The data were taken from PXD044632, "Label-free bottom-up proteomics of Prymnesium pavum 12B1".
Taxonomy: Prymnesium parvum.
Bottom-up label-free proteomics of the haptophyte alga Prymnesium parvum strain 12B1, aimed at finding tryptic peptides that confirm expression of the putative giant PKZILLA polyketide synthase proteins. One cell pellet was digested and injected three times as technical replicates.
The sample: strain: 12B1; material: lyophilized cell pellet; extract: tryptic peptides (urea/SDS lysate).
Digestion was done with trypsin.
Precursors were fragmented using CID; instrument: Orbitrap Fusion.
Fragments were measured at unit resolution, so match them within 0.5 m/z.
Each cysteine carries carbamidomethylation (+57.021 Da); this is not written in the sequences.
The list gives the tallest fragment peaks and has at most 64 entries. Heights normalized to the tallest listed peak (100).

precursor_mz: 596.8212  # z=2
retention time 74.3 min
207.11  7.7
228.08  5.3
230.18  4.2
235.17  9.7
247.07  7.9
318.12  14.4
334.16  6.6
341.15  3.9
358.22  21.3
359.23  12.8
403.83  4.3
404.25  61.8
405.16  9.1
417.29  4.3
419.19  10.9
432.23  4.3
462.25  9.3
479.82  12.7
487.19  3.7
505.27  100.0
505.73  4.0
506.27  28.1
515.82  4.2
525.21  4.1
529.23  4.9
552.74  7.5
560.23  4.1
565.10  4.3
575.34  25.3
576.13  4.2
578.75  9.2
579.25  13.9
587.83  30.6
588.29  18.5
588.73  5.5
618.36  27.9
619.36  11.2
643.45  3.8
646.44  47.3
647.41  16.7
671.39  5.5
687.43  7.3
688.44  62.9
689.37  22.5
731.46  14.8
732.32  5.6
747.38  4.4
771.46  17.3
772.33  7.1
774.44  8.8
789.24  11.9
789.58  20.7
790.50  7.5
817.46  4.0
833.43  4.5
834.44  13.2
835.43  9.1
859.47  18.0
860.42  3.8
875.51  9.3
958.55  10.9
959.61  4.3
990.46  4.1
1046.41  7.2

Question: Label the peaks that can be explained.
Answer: y4 505.27, b6 688.44, y3 404.25, parent-H2O^2 587.83, y5 618.36, b5 575.34, b6 iso1 689.37, b7 789.58, y7 859.47, b7-H2O 771.46, y6 731.46, y8^2 479.82, y5 iso1 619.36, y8 958.55, b2 235.17, b4 462.25, y3 iso1 405.16, a2 207.11, b7 iso1 790.50, b9 1046.41, b7-H2O iso1 772.33, b3 334.16, y6 iso1 732.32, b6-NH3 671.39, y8 iso1 959.61, y7 iso1 860.42, y4-H2O 487.19

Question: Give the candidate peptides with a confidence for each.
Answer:
- YAVQLLTPCK [99%]

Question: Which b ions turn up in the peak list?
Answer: b2, b3, b4, b5, b6, b7 and b9.

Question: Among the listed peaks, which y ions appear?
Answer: y3, y4, y5, y6, y7 and y8.

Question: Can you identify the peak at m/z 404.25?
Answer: The peak at m/z 404.25 is assigned to y3, which represents the last 3 residues (PCK), charge 1+.